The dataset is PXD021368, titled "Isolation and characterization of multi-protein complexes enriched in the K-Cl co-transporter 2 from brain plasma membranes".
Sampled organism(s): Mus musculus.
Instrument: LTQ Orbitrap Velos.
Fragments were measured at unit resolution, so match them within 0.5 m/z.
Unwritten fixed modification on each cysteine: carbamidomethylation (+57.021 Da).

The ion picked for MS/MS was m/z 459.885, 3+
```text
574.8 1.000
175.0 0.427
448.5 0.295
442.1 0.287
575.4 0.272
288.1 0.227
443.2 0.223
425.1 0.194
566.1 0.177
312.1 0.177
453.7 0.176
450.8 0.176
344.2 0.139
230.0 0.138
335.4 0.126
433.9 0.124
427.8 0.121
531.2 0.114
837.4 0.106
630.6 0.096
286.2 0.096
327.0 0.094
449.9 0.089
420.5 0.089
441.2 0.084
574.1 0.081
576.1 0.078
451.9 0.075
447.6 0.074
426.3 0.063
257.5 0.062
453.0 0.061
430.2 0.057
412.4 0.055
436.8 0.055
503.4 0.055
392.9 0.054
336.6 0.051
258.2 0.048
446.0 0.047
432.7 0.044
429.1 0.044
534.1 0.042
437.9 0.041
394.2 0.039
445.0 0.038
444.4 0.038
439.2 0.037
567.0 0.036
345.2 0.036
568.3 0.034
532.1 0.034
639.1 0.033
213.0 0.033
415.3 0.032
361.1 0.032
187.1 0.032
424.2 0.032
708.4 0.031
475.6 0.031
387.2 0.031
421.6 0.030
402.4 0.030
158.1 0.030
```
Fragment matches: [(175.0, "y1"), (448.5, "b7-98^2"), (288.1, "y2"), (837.4, "y6")]
Sequence: T(ph)LVFS(ph)ERPLR
Reliability: medium